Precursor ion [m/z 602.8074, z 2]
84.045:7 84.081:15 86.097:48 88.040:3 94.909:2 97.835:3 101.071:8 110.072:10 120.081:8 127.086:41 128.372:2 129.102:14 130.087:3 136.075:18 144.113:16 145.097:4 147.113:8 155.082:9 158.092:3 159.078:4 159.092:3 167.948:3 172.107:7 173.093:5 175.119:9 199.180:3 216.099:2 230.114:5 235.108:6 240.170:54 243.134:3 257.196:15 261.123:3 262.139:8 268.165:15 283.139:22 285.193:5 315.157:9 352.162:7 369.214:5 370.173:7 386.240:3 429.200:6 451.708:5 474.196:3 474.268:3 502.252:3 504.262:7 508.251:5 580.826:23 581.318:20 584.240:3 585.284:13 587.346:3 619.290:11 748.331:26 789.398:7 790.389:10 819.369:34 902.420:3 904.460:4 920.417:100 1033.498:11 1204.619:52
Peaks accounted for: y1 = 147.113; y2 = 262.139; y4 = 504.262; y5 = 619.290; y6 = 748.331; y7 = 819.369; y8 = 920.417; y9 = 1033.498; b2 = 285.193; b3 = 386.240; y1-H2O = 129.102; y1-NH3 = 130.087; y8-H2O = 902.420; y8-H2O++ = 451.708; y9-H2O++ = 508.251; b2-NH3 = 268.165; b3-NH3 = 369.214; a1 = 144.113; a2 = 257.196; int. TA-CO = 145.097; int. TA-H2O = 155.082; int. TA = 173.093; int. LE = 243.134; E-H2O immonium = 84.045; K-NH3 immonium = 84.081; L/I immonium = 86.097; D immonium = 88.040
Suggested sequence: K[Carbamyl]LTAEDLEDK
Posterior probability: 0.90
Molecular formula: C50H85N13O21
Error: +1.6 ppm
Share of listed intensity explained: 50%
Bonds covered: 8 of 9
From protein: NAD-specific glutamate dehydrogenase (gdhB, Q9HZE0)
Location: 714-723
Taxon: Pseudomonas aeruginosa
Measured neutral mass: 1203.600 Da
Order not fixed by the main ion series: L7-E8

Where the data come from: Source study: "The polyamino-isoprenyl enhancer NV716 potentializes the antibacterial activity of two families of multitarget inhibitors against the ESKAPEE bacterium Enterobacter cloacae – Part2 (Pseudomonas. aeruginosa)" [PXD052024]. The sample under study is from Pseudomonas aeruginosa BWHPSA046. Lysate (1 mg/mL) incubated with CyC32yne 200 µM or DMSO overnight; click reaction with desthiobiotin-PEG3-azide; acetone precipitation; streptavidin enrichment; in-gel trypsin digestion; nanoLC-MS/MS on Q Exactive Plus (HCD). Sample conditions: strain: PAO1; material: total cell lysate; extract: streptavidin enrichment of desthiobiotin-clicked proteins. Enzyme used for proteolysis: trypsin. The spectra were recorded on Q Exactive Plus. Fragments with a clear isotope pattern were recalculated as singly charged ions.